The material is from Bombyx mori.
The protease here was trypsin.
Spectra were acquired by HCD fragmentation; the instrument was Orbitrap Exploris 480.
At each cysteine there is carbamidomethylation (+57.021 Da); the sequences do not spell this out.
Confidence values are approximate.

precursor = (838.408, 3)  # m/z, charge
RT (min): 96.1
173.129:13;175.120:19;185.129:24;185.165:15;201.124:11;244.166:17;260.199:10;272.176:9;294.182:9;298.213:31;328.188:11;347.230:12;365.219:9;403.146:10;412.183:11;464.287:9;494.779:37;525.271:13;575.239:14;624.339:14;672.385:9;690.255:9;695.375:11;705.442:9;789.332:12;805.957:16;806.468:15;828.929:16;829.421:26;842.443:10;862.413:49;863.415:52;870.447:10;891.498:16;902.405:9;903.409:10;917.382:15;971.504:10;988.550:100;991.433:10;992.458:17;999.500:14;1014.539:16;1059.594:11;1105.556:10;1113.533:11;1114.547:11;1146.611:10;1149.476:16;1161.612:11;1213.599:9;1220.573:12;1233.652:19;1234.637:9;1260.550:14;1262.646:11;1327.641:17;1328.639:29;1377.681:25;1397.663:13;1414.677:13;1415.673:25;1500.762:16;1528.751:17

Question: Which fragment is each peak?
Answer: 294.182: y2+, 365.219: y3+, 464.287: y4+, 705.442: y7+, 891.498: y9+, 988.550: y10+, 494.779: y10++, 1059.594: y11+, 1146.611: y12+, 1233.652: y13+, 1113.533: y22++, 403.146: b4+, 575.239: b6+, 690.255: b7+, 789.332: b8+, 917.382: b9+, 971.504: y10-NH3+, 1149.476: b11-H2O+, 412.183: internal PGEGA, 525.271: internal PGEGAI

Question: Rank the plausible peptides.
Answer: ASEDATDVQYSISSAPGEGAIVAFK
Chance of being right: 99%
Not ruled out: none in contention

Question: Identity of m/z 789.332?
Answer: Peak at m/z 789.332, assigned b8+: the first 8 residues (ASEDATDV), charge 1+.

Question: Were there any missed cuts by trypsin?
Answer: No site was missed.

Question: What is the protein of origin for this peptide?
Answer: Translocon-associated protein subunit beta (732862, Q2F5V9), residues 118 to 142.

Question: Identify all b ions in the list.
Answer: b4, b6, b7, b8 and b9.